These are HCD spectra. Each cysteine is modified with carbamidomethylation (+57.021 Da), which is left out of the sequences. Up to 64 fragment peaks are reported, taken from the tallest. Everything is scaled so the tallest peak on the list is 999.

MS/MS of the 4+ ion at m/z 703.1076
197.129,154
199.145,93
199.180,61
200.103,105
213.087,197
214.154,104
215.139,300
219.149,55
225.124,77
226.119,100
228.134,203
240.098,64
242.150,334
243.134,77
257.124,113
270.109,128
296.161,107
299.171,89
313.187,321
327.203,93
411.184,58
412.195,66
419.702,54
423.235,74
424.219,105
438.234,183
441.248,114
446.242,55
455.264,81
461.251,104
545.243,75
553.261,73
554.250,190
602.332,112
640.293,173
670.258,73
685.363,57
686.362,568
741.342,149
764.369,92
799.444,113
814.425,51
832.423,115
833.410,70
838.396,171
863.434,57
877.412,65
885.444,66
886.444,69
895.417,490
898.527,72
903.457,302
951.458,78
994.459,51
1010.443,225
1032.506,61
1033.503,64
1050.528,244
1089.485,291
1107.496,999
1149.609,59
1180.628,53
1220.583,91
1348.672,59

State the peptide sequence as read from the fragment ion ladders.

Converting the precursor at m/z 703.1076 (4+) to neutral mass gives 2808.401 Da.

Series: y; read from: C-terminus; start: water plus a proton (19.018):
y(n) 438.234: +419.216 = residues left unassigned
y(n) 553.261: +115.027 = D
y(n) 640.293: +87.032 = S
y(n) 741.342: +101.049 = T
y(n) 838.396: +97.054 = P
y(n) 895.417: +57.021 = G
y(n) 1010.443: +115.026 = D
y(n) 1107.496: +97.053 = P
y(n) 1220.583: +113.087 = L/I
Taking the last y ion from MH+ leaves 1588.83 = residues left unassigned

We read the b series from the N-terminus, starting from a proton (1.007):
b2 199.145: +198.138 = tentatively V + V
b3 327.203: +128.058 = Q
b4 455.264: +128.061 = Q
b5 602.332: +147.068 = F
b7 832.423: +230.091 = a gap that fits E + T, or M + V (order open)
b8 903.457: +71.034 = A
b9 1050.528: +147.071 = F
b10 1149.609: +99.081 = V

Between the cleavages of b 1149.609 and y 1220.583, by the precursor mass: 440.22 = residues left unassigned

From these steps alone: [gap 198.138]QQF[gap 230.091]AFV[gap 440.22]LPDGPTSD[gap 419.216]. Any L could be I.

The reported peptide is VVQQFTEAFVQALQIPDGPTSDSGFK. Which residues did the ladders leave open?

Gap 198.138 -> VV (198.137)
Gap 230.091 -> TE (230.090)
Gap 440.22 -> QALQ (440.238)
Gap 419.216 -> SGFK (419.217)
The peptide's calculated mass is 2808.397 Da.

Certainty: high
Annotated peaks:
ion	m/z
y4	438.234
y5	553.261
y6	640.293
y7	741.342
y8	838.396
y8^2	419.702
y9	895.417
y10	1010.443
y11	1107.496
y11^2	554.250
y12	1220.583
b2	199.145
b3	327.203
b4	455.264
b5	602.332
b7	832.423
b8	903.457
b9	1050.528
b10	1149.609
y8-NH3^2	411.184
y9-H2O	877.412
y11-H2O	1089.485
y11-H2O^2	545.243
b6-H2O	685.363
b8-H2O	885.444
b9-H2O	1032.506
b9-NH3	1033.503
int QA	200.103
int PD	213.087
int LQ-CO	214.154
int VQ	228.134
int LQ	242.150
int QQ	257.124
int PDG	270.109
int VQA	299.171
int QAL	313.187
int QALQ	441.248
int AFVQ	446.242
b8-H2O 13C	886.444